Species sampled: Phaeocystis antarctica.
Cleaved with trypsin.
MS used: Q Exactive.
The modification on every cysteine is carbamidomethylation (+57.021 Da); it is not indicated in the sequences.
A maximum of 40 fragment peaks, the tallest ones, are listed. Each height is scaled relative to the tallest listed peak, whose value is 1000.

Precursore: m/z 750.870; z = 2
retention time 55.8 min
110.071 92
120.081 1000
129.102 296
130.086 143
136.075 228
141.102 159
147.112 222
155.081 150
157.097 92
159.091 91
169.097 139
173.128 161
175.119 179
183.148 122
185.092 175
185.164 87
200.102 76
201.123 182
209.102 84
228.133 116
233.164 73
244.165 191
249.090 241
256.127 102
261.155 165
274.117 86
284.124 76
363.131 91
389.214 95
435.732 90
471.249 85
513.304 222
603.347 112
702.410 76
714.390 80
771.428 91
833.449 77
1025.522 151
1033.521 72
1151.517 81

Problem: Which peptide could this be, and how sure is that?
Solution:
1) M[Oxidation]TNITFTYPTAPK 99%

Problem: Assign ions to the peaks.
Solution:
120.081 imm(F)
129.102 y1-H2O
130.086 y1-NH3
136.075 imm(Y)
141.102 int AP-CO
147.112 y1
169.097 int AP
185.092 b2-CH4SO
228.133 int NI
244.165 y2
249.090 b2
363.131 b3
389.214 y7²⁺
513.304 y5
1025.522 y9

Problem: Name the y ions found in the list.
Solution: y1, y2, y5, y7 and y9.

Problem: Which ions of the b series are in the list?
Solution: b2 and b3.